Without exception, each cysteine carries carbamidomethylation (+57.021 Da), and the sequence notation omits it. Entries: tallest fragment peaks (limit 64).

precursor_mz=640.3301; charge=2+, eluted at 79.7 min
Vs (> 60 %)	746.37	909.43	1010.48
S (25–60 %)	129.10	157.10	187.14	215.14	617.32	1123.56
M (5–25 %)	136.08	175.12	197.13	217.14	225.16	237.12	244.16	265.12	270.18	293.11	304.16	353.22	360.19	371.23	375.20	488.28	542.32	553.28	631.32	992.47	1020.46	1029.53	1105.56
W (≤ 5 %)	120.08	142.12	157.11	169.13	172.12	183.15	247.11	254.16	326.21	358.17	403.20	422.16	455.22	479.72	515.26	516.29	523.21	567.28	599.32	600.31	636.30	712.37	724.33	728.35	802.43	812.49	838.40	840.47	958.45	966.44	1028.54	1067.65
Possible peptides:
  GVLTYEEIAER, probability 0.99
Precursor mass error: +0.1 ppm; Bonds covered: 9 of 10; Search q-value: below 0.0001; Species: Bacillus atrophaeus; Order not fixed by the main ion series: G1-V2
What each peak is:
y1: 175.12
y2: 304.16
y3: 375.20
y4: 488.28
y5: 617.32
y6: 746.37
y7: 909.43
y7++: 455.22
y8: 1010.48
y9: 1123.56
b2: 157.10
b3: 270.18
b4: 371.23
y3-NH3: 358.17
y5-H2O: 599.32
y6-H2O: 728.35
y8-H2O: 992.47
y9-H2O++: 553.28
b4-H2O: 353.22
b5-H2O: 516.29
a2: 129.10
precursor-H2O++: 631.32
internal LT-CO: 187.14
internal LT-H2O: 197.13
internal LT: 215.14
internal TY-CO: 237.12
internal TY-H2O: 247.11
internal TY: 265.12
internal YE: 293.11
internal YEE: 422.16
internal TYEE: 523.21
imm Y: 136.08

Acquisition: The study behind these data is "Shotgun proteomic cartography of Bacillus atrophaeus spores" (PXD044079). The biological material was derived from Bacillus atrophaeus ATCC 9372. Digestion was done with trypsin. Spectrometer: Q Exactive HF.